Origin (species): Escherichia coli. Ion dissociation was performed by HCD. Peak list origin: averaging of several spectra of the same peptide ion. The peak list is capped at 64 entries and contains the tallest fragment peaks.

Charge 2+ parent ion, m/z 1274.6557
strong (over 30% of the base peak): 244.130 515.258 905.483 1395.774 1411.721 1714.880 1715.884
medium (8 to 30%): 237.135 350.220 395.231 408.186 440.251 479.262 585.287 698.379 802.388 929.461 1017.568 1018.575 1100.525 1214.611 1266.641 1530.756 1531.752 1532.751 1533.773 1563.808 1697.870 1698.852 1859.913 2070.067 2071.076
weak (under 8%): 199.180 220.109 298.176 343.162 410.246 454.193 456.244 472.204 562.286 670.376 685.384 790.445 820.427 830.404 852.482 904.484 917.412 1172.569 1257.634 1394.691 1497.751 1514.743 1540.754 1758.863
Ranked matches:
* VHLEPTIN(deam)LPLSNNWGSINTEAK [70%]
* VHLEPTINLPLSN(deam)NWGSINTEAK [10%]
* VHLEPTINLPLSNN(deam)WGSINTEAK [5%]
Too few site-determining ions to place the modification firmly.
Organism: Escherichia coli
Assignments, assuming the first: 237.135 (b2); 298.176 (PLS internal); 350.220 (b3); 479.262 (b4); 562.286 (y5); 790.445 (b7); 802.388 (y8-NH3); 905.483 (b8); 1018.575 (b9); 1530.756 (y14); 1531.752 (y14 13C); 1532.751 (y14 13C2); 1533.773 (y14 13C3); 1758.863 (y16); 2070.067 (y19)